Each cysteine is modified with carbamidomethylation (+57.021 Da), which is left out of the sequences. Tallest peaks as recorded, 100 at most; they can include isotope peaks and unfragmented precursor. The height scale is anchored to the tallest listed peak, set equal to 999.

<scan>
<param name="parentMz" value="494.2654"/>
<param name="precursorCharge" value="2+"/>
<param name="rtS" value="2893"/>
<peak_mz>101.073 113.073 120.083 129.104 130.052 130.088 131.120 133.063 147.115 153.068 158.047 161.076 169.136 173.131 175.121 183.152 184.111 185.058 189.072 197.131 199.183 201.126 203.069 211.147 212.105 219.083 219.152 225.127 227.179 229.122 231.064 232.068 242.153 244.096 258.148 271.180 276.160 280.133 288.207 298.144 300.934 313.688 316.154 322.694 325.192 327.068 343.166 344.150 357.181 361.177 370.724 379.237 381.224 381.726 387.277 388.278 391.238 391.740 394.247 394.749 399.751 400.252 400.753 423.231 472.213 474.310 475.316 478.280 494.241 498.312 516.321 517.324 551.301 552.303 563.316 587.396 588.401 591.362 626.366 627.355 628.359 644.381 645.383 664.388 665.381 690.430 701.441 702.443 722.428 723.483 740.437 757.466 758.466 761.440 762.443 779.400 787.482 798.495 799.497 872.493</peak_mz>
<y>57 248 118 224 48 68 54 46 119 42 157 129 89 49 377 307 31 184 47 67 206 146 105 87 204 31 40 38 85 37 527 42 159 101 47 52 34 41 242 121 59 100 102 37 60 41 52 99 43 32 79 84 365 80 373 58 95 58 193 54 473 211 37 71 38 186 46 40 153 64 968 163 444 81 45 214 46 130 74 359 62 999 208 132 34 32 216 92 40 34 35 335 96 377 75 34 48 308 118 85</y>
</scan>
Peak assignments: 175.121 -> y1 +R, 288.207 -> y2 +L, 387.277 -> y3 +V, 516.321 -> y4 +E, 644.381 -> y5 +Q, 322.694 -> y5 2+, 757.466 -> y6 +L, 379.237 -> y6 2+, 872.493 -> y7 +D, 231.064 -> b2 +N[Deamidated]D, 344.150 -> b3 +L, 472.213 -> b4 +Q, 271.180 -> y2-NH3, 498.312 -> y4-H2O, 626.366 -> y5-H2O, 627.355 -> y5-NH3, 313.688 -> y5-H2O 2+, 740.437 -> y6-NH3, 370.724 -> y6-NH3 2+, 203.069 -> a2, 316.154 -> a3, 357.181 -> int. DLQ, 101.073 -> Q immonium, 232.068 -> b2 isotope, 388.278 -> y3 isotope, 517.324 -> y4 isotope, 628.359 -> y5-NH3 isotope, 645.383 -> y5 isotope, 758.466 -> y6 isotope
Peptide call: N[Deamidated]DLQEVLR, probability 0.99
Modified residues: deamidation on N1 | Elemental formula: C41H70N12O16 | Theoretical neutral mass: 986.5033 Da | Precursor mass error: +13.1 ppm | Share of listed intensity explained: 42% | Bonds covered: 7 of 7 | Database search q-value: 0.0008 | Protein: Arginine deiminase (arcA, A0AAW9JM70) | Species: Carnobacterium maltaromaticum | Precursor neutral mass: 986.516 Da | Stretches of unproven order: none

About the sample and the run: Sample conditions: material: bacterial cells; medium: meat simulation medium; time: exponential growth phase. For digestion, trypsin was used. MS2 spectra: HCD, acquired on Q Exactive HF-X.